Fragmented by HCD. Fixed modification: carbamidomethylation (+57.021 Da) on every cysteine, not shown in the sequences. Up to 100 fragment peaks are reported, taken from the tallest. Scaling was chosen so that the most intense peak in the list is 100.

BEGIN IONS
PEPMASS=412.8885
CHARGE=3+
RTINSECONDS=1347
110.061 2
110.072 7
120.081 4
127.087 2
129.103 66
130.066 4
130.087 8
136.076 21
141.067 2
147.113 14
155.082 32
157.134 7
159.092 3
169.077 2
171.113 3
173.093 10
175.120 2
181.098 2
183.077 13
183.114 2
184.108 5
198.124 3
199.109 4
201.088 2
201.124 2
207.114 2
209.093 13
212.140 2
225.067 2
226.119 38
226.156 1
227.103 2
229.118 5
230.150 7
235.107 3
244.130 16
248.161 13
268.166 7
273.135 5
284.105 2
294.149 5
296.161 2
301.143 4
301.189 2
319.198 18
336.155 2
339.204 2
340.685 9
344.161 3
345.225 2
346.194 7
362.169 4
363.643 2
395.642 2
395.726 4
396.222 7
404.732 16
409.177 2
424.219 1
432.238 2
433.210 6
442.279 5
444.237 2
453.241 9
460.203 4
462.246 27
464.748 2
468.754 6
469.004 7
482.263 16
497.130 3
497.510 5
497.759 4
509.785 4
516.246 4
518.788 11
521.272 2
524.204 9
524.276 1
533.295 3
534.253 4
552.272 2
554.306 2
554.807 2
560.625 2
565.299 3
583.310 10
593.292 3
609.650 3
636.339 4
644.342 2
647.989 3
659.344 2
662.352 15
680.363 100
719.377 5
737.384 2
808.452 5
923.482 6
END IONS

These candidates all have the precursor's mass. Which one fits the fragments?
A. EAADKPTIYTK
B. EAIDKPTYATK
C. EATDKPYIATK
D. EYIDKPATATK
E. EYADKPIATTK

Candidate B. Looking at matched b and y ions, we get 5 for A, 14 for B, 7 for C, 4 for D and 3 for E.

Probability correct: 0.99
Labelled peaks:
m/z 129.10: y1-H2O
m/z 130.09: y1-NH3
m/z 136.08: imm Y
m/z 147.11: y1
m/z 171.11: int. PT-CO
m/z 173.09: a2
m/z 181.10: int. PT-H2O
m/z 183.08: b2-H2O
m/z 199.11: int. PT
m/z 201.09: b2
m/z 201.12: int. ID-CO
m/z 207.11: int. YA-CO
m/z 226.16: int. KP
m/z 229.12: int. ID
m/z 230.15: y2-H2O
m/z 235.11: int. YA
m/z 244.13: int. DK
m/z 248.16: y2
m/z 296.16: b3-H2O
m/z 301.19: y3-H2O
m/z 319.20: y3
m/z 336.16: int. TYA
m/z 340.69: y6^2
m/z 344.16: int. PTY-H2O
m/z 346.19: y9^3
m/z 362.17: int. PTY
m/z 395.73: y7-H2O^2
m/z 396.22: y7-NH3^2
m/z 404.73: y7^2
m/z 433.21: int. PTYA
m/z 453.24: y8-H2O^2
m/z 462.25: y8^2
m/z 482.26: y4
m/z 509.79: y9-H2O^2
m/z 518.79: y9^2
m/z 534.25: int. PTYAT
m/z 554.31: y10^2
m/z 554.81: y10^2+i
m/z 565.30: y5-H2O
m/z 583.31: y5
m/z 636.34: b6-H2O
m/z 662.35: y6-H2O
m/z 680.36: y6
m/z 737.38: b7-H2O
m/z 808.45: y7
m/z 923.48: y8